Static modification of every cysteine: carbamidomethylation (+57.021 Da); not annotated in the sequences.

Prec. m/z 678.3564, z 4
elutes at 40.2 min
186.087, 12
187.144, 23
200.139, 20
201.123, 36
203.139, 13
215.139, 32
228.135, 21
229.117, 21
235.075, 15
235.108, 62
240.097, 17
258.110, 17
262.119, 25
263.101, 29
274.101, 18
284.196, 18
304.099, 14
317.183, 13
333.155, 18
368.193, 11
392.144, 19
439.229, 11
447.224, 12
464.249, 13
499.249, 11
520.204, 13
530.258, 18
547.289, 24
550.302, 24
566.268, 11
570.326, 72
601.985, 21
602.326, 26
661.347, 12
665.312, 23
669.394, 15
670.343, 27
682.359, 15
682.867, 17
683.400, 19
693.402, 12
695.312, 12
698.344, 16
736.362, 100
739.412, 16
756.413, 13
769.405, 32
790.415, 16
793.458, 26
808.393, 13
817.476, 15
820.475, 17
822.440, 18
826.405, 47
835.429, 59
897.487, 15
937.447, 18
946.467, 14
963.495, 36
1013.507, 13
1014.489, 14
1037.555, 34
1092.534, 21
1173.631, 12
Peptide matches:
  IKVGSPTIGGFVDVTGDLQGAQAHTEL | low
Assignments:
ion	m/z
y4	499.249
b12-NH3^2+	570.326
b7	683.400
y6	698.344
b16-NH3^2+	756.413
y8-H2O	808.393
b17^2+	822.440
y8	826.405
y9-NH3	937.447
y20^2+	1014.489

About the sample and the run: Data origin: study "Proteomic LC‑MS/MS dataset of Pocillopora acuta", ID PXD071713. Sample species: Pocillopora acuta. The study asks which coral proteins change at the onset of metamorphosis, from swimming planula to the metamorphosis-committed settler (stage 4). Pools of larvae from distinct brooding Pocillopora acuta parent colonies were sampled at both stages to consider maternal carry-over effects. Sample details: material: whole larvae (pool of 10); time: stage 4 settler. The proteins underwent trypsin digestion. Instrument: Q Exactive HF, HCD.